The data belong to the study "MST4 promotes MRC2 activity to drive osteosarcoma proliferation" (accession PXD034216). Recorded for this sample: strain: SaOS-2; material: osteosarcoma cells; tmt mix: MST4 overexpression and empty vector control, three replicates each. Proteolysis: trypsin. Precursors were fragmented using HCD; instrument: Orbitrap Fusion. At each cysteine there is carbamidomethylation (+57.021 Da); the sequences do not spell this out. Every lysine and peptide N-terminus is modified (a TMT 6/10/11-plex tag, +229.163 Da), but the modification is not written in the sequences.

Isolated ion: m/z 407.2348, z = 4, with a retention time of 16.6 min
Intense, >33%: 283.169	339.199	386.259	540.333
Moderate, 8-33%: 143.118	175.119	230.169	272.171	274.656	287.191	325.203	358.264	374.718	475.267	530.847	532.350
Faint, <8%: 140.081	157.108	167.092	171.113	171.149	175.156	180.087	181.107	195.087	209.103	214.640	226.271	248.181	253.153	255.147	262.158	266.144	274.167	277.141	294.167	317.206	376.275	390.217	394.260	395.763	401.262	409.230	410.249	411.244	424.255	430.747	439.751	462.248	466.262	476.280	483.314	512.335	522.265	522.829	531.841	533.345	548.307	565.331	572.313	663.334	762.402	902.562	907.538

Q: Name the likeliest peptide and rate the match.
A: GVPGHAVVDHRPR - near certain

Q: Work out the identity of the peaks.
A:
int. AV-CO 143.118
y1-H2O 157.108
int. GH-CO 167.092
int. AV 171.113
y1 175.119
int. HA-CO 181.107
int. GH 195.087
int. HA 209.103
y3(2+) 214.640
whole tag 230.169
y2-NH3 255.147
y2 272.171
y4-NH3(2+) 274.656
y4(2+) 283.169
b1 287.191
int. HR 294.167
b5(2+) 339.199
a2 358.264
b6(2+) 374.718
b2 386.259
y6(2+) 390.217
y3-NH3 411.244
b7(2+) 424.255
y7-H2O(2+) 430.747
y7(2+) 439.751
int. PGHAV 462.248
y8-H2O(2+) 466.262
y8(2+) 475.267
b3 483.314
a4 512.335
b4 540.333
y4-NH3 548.307
y4 565.331
y10(2+) 572.313
y5-NH3 663.334
y6-NH3 762.402

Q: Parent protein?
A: RNA-binding protein 26 (RBM26, Q5T8P6), residues 879 to 891.

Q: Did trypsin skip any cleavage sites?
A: None.